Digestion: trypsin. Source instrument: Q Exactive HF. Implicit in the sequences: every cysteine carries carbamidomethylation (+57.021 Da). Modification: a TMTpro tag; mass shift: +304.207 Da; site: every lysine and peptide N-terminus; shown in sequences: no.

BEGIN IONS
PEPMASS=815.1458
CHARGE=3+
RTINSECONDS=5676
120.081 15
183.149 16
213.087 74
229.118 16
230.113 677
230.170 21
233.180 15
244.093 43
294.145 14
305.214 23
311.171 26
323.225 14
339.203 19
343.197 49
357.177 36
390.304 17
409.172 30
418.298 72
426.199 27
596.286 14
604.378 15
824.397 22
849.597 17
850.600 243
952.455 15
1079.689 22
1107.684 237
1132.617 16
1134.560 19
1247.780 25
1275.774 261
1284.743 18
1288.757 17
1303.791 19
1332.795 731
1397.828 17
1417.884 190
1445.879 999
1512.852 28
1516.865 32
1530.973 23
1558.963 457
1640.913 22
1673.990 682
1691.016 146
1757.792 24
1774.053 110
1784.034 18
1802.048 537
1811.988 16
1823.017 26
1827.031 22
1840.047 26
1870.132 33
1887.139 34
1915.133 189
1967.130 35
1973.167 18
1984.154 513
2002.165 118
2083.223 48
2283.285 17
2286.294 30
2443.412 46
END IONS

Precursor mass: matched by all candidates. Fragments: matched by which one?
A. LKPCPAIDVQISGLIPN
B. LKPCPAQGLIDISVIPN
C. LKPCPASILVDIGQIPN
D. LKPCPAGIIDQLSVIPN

LKPCPAGIIDQLSVIPN, option D. Ion types: b and y; matched: 6 for A, 9 for B, 7 for C and 13 for D.

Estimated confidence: 99%
Peak labels:
230.113  y2 +PN
343.197  y3 +I
418.298  b1 +L
850.600  b2 +K
1107.684  b4 +PC
1275.774  b6 +PA
1332.795  b7 +G
1445.879  b8 +I
1558.963  b9 +I
1673.990  b10 +D
1802.048  b11 +Q
1915.133  b12 +L
2002.165  b13 +S
213.087  y2-NH3
1784.034  b11-H2O
1984.154  b13-H2O
2083.223  b14-H2O
390.304  a1
1079.689  a4
1247.780  a6
1417.884  a8
1530.973  a9
1774.053  a11
1887.139  a12
2443.412  precursor
229.118  int. ID
244.093  int. DQ
339.203  int. PAGI
357.177  int. IDQ
596.286  int. PCPAGI
305.214  cleaved tag